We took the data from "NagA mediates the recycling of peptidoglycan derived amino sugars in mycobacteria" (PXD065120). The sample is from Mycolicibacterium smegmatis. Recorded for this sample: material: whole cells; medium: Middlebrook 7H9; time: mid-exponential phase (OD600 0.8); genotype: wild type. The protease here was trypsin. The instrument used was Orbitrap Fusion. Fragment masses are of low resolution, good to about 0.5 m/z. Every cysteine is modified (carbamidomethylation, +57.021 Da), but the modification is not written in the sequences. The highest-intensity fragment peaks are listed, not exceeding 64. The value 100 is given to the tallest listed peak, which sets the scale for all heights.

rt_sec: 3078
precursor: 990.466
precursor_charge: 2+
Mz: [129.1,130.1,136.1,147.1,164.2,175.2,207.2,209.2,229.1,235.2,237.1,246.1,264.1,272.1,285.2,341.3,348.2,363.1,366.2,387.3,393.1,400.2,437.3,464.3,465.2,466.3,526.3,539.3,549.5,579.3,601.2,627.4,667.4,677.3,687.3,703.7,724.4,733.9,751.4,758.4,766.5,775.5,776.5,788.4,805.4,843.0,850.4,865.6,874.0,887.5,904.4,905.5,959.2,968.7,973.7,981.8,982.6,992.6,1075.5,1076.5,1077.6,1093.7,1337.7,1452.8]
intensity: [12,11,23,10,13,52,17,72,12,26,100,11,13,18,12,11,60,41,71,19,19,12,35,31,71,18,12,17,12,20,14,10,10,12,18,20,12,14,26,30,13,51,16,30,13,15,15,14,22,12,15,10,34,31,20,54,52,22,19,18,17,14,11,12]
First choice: YAQYTNFTSEPEAFRR (confidence 99%)
Bond coverage: 8 of 15
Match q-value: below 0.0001
From protein: Luciferase-like protein (MSMEI_5564, I7GFN4)
Organism: Mycolicibacterium smegmatis
Neutral mass: 1978.917 Da
Residues the ladder does not order: Y1-A2, N6-S9, P11-E12, A13-R15
Peaks accounted for: y1 (175.2); y4 (549.5); y6 (775.5); y7 (904.4); b2 (235.2); b3 (363.1); b4 (526.3); b5 (627.4); y6-NH3 (758.4); y7-NH3 (887.5); y9-NH3 (1075.5); b6-NH3 (724.4); a2 (207.2); precursor-H2O^2 (981.8); y6 13C (776.5); y7 13C (905.5)